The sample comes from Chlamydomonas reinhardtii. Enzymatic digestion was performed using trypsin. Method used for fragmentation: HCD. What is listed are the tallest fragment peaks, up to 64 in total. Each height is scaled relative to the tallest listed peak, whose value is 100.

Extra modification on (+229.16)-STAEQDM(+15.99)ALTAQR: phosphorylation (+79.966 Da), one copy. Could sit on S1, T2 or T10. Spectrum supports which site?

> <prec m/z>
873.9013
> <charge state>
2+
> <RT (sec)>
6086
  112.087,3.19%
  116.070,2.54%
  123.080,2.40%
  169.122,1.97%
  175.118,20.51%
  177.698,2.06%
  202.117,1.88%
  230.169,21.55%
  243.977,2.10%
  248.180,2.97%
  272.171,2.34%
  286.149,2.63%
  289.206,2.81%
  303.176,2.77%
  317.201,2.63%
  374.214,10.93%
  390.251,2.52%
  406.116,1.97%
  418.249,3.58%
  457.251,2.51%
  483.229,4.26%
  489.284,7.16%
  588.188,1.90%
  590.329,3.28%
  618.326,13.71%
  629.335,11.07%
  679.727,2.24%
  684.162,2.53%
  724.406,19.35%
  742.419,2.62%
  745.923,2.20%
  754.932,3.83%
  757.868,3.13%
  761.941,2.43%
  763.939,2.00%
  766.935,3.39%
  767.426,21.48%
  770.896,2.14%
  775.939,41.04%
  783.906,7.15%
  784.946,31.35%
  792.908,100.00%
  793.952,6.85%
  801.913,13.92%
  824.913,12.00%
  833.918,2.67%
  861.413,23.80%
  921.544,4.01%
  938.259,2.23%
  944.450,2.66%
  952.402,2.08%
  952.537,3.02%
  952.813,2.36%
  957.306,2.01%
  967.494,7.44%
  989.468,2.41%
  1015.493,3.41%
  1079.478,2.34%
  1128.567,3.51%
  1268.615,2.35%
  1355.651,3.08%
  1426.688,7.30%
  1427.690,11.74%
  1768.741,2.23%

It is T10, and not T2, that fits b3 at 489.284, b4 at 618.326 and b6 at 861.413. There is a fit between b3 at 489.284, b4 at 618.326 and b6 at 861.413 and T10, and none between b3 at 489.284, b4 at 618.326 and b6 at 861.413 and S1. The site is T10, that is, (+229.16)-STAEQDM(+15.99)ALT(+79.97)AQR.

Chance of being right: 99%
Interpreted peaks: 112.087 imm. R-NH3, 175.118 y1, 230.169 whole tag, 286.149 y2-NH3, 289.206 a1, 303.176 y2, 317.201 b1, 374.214 y3, 390.251 a2, 418.249 b2, 457.251 y4-H3PO4, 489.284 b3, 590.329 a4, 618.326 b4, 824.913 precursor-H3PO4^2, 861.413 b6, 944.450 b7-CH4SO, 1079.478 b8, 1128.567 b9-CH4SO